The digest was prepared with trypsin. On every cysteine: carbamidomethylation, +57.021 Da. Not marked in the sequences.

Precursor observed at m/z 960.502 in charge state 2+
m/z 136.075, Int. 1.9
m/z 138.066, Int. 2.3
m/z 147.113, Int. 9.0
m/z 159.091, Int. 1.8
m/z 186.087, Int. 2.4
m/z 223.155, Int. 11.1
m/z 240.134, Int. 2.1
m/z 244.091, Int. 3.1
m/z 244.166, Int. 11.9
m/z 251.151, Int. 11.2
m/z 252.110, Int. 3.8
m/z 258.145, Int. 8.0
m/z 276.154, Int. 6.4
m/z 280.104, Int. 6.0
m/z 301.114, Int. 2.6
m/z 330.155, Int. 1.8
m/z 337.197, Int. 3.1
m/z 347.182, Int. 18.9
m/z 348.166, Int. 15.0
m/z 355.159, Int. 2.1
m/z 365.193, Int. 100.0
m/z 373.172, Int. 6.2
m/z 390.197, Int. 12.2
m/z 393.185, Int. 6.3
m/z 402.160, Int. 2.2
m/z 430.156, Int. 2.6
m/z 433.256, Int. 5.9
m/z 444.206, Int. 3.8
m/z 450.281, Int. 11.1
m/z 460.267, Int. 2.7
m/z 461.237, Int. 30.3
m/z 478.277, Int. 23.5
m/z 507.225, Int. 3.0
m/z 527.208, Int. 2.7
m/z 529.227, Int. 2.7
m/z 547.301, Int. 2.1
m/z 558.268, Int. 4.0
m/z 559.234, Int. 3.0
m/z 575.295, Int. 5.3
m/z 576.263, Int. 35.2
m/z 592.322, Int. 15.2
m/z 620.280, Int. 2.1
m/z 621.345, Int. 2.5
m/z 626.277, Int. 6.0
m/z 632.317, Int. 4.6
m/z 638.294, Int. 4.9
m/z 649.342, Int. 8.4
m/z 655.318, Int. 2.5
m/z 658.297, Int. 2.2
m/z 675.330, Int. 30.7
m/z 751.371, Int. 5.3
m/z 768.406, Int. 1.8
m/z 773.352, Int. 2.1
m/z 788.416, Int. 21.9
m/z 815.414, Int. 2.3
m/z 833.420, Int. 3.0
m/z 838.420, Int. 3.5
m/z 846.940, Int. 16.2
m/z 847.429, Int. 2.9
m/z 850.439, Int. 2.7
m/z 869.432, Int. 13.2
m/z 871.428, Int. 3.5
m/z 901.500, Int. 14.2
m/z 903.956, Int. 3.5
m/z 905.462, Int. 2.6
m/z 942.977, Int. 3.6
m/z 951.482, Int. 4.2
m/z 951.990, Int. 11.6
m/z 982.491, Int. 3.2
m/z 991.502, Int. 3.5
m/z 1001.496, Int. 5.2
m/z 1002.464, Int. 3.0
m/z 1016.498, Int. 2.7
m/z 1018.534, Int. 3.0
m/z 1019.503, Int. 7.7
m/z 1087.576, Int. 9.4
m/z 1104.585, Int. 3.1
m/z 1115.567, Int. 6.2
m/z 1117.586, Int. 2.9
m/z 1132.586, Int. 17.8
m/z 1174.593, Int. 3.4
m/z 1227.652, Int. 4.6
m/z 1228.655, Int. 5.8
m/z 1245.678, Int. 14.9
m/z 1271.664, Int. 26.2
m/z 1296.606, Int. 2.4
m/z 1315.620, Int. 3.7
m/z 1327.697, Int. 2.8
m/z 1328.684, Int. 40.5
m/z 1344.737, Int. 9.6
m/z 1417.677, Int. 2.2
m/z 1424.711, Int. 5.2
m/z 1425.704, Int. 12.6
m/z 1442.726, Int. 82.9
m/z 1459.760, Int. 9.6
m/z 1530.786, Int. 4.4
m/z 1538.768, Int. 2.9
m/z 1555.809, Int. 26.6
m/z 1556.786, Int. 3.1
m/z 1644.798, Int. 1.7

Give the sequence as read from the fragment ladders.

The neutral mass calculated from the precursor m/z 960.502 and charge 2+ is 1918.989 Da.

For the y series, read from the C-terminus and start from water plus a proton (19.018):
y1 147.113: +128.095 = K
y2 276.154: +129.041 = E
y3 390.197: +114.043 = N
y4 461.237: +71.040 = A
y5 576.263: +115.026 = D
y6 675.330: +99.067 = V
y7 788.416: +113.086 = L/I
y8 901.500: +113.084 = L/I
y9 1087.576: +186.076 = W
y10 1174.593: +87.017 = S
y11 1271.664: +97.071 = P
y12 1328.684: +57.020 = G
y13 1442.726: +114.042 = N
y14 1555.809: +113.083 = L/I
Step from the final y ion to the whole peptide (MH+): 364.19 = residues not identified by this step

Starting from a proton (1.007), the b series reads from the N-terminus:
b ion 365.193: +364.186 = residues not identified by this step
b ion 478.277: +113.084 = L/I
b ion 592.322: +114.045 = N
b ion 649.342: +57.020 = G
b ion 833.420: +184.078 = a gap that fits P + S (order open)
b ion 1019.503: +186.083 = W
b ion 1132.586: +113.083 = L/I
b ion 1245.678: +113.092 = L/I
b ion 1344.737: +99.059 = V
b ion 1459.760: +115.023 = D
b ion 1530.786: +71.026 = A
From: last b ion; to: whole peptide (MH+ - H2O); difference: 371.20 = residues not identified by this step

From these steps alone: [gap 364.186]LNGPSWLLVDANEK. Read L as L or I.

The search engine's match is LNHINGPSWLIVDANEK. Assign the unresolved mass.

The gap of 364.186 is LNH, calculated 364.186.
The peptide's calculated mass is 1918.990 Da.

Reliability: 0.99
Peak assignments:
| m/z | ion |
|---|---|
| 147.113 | y1 |
| 159.091 | immonium W |
| 186.087 | internal-AN |
| 223.155 | internal-HI-CO |
| 244.091 | internal-NE |
| 251.151 | internal-HI |
| 252.110 | internal-NH |
| 258.145 | y2-H2O |
| 276.154 | y2 |
| 301.114 | internal-DAN |
| 337.197 | a3 |
| 347.182 | b3-H2O |
| 348.166 | b3-NH3 |
| 365.193 | b3 |
| 373.172 | y3-NH3 |
| 390.197 | y3 |
| 430.156 | internal-DANE |
| 444.206 | y4-NH3 |
| 450.281 | a4 |
| 460.267 | b4-H2O |
| 461.237 | y4 |
| 478.277 | b4 |
| 559.234 | y5-NH3 |
| 575.295 | b5-NH3 |
| 576.263 | y5 |
| 592.322 | b5 |
| 621.345 | a6 |
| 632.317 | b6-NH3 |
| 649.342 | b6 |
| 658.297 | y6-NH3 |
| 675.330 | y6 |
| 788.416 | y7 |
| 815.414 | b8-H2O |
| 833.420 | b8 |
| 838.420 | y15-NH3²⁺ |
| 846.940 | y15²⁺ |
| 901.500 | y8 |
| 903.956 | y16²⁺ |
| 951.482 | prec-H2O²⁺ |
| 951.990 | prec-NH3²⁺ |
| 1001.496 | b9-H2O |
| 1002.464 | b9-NH3 |
| 1019.503 | b9 |
| 1087.576 | y9 |
| 1115.567 | b10-NH3 |
| 1132.586 | b10 |
| 1174.593 | y10 |
| 1227.652 | b11-H2O |
| 1228.655 | b11-NH3 |
| 1245.678 | b11 |
| 1271.664 | y11 |
| 1327.697 | b12-NH3 |
| 1328.684 | y12 |
| 1344.737 | b12 |
| 1424.711 | y13-H2O |
| 1425.704 | y13-NH3 |
| 1442.726 | y13 |
| 1459.760 | b13 |
| 1530.786 | b14 |
| 1538.768 | y14-NH3 |
| 1555.809 | y14 |